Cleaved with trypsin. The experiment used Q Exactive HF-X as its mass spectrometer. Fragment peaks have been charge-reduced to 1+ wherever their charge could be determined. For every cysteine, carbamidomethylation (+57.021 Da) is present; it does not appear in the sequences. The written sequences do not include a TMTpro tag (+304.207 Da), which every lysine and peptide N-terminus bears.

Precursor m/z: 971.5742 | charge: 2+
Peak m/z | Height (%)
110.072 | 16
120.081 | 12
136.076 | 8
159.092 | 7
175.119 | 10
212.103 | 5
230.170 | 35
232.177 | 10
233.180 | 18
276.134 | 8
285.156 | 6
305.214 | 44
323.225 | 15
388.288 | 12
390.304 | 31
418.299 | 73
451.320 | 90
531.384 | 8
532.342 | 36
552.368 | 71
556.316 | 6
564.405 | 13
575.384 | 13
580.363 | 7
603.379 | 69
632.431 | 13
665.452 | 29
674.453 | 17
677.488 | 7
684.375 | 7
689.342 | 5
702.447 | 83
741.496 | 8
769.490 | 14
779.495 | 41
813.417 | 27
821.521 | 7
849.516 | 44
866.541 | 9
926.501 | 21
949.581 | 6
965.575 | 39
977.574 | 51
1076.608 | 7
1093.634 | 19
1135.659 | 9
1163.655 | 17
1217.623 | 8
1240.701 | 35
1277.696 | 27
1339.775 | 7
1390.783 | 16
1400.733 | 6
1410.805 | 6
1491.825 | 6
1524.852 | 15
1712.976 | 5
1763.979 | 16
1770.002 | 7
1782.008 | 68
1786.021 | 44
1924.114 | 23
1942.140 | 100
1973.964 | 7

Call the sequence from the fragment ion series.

Precursor m/z 971.5742 at 2+ works out to 1941.134 Da neutral mass.

y series, read from the C-terminus, beginning at water plus a proton (19.018):
y1 451.320: +432.302 = K(+304.21)
y2 552.368: +101.048 = T
y3 665.452: +113.084 = L/I
y4 779.495: +114.043 = N
y5 965.575: +186.080 = W
y6 1093.634: +128.059 = Q
y7 1240.701: +147.067 = F
y8 1339.775: +99.074 = V
y9 1410.805: +71.030 = A
y10 1524.852: +114.047 = N
MH+ - last y ion: 417.29 = L/I with the terminal +304.21

For the b series, read from the N-terminus and start from a proton (1.007):
b1 418.299: +417.292 = L/I with the terminal +304.21
b2 532.342: +114.043 = N
b3 603.379: +71.037 = A
b4 702.447: +99.068 = V
b5 849.516: +147.069 = F
b6 977.574: +128.058 = Q
b7 1163.655: +186.081 = W
b8 1277.696: +114.041 = N
b9 1390.783: +113.087 = L/I
b10 1491.825: +101.042 = T
Between the last b ion and the whole peptide (MH+ - H2O): 432.31 = K(+304.21)

Calculated mass 1941.133 Da; matched peptide INAVFQWNITK. Note that the steps do not separate L from I.

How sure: 99%
Interpreted peaks: 120.08 [imm. F], 159.09 [imm. W], 276.13 [int. FQ], 285.16 [int. NAV], 305.21 [cleaved tag], 390.30 [a1], 418.30 [b1], 451.32 [y1], 532.34 [b2], 552.37 [y2], 575.38 [a3], 603.38 [b3], 665.45 [y3], 674.45 [a4], 702.45 [b4], 779.50 [y4], 821.52 [a5], 849.52 [b5], 949.58 [a6], 965.58 [y5], 977.57 [b6], 1076.61 [y6-17], 1093.63 [y6], 1135.66 [a7], 1163.66 [b7], 1240.70 [y7], 1277.70 [b8], 1339.78 [y8], 1390.78 [b9], 1410.81 [y9], 1491.83 [b10], 1524.85 [y10], 1942.14 [prec]